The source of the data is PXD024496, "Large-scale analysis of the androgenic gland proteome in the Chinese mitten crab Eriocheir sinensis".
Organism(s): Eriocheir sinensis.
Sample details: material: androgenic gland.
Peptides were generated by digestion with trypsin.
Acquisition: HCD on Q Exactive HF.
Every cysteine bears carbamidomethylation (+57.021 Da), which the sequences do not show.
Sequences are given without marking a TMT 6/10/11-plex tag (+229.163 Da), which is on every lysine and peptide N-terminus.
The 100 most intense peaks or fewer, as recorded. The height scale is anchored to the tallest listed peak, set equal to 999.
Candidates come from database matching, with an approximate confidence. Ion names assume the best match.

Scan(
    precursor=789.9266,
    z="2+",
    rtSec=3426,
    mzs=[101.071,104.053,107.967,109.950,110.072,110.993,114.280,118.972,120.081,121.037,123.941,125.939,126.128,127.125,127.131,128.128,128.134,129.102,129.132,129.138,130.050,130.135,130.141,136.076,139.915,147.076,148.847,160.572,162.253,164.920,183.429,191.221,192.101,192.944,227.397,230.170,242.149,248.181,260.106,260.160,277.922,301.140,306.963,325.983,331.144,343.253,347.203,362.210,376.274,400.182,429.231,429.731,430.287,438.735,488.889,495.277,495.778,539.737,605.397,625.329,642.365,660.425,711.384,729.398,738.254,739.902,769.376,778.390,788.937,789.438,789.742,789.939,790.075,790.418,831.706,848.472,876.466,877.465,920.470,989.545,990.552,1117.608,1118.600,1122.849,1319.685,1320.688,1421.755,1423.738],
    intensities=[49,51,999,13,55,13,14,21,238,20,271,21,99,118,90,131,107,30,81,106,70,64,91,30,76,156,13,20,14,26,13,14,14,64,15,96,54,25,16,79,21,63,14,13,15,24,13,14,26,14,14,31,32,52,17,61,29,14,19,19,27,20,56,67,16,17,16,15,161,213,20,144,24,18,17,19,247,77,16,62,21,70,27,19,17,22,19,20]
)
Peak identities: [(147.076, "y1 +Q"), (260.160, "y2 +I"), (343.253, "b1 +L"), (430.287, "b2 +S"), (642.365, "b4 +PD"), (729.398, "b5 +S"), (876.466, "b6 +F"), (989.545, "b7 +L"), (1117.608, "b8 +Q"), (1319.685, "b10 +MA"), (242.149, "y2-H2O"), (711.384, "b5-H2O"), (848.472, "a6"), (331.144, "int(QMA)"), (101.071, "Q immonium"), (104.053, "M immonium"), (120.081, "F immonium"), (230.170, "whole tag"), (126.128, "reporter ion"), (127.125, "reporter ion"), (127.131, "reporter ion"), (128.128, "reporter ion"), (128.134, "reporter ion"), (129.132, "reporter ion"), (129.138, "reporter ion"), (130.135, "reporter ion"), (130.141, "reporter ion"), (877.465, "b6 isotope"), (990.552, "b7 isotope"), (1320.688, "b10 isotope")]
Match: LSPDSFLQMAIQ
ID confidence: near certain, 99%
Could also be: none close
Modifications: only the fixed ones
Monoisotopic mass: 1577.8326 Da
Mass error: +3.8 ppm
Backbone bonds with an ion: 9 of 11
Observed mass: 1577.839 Da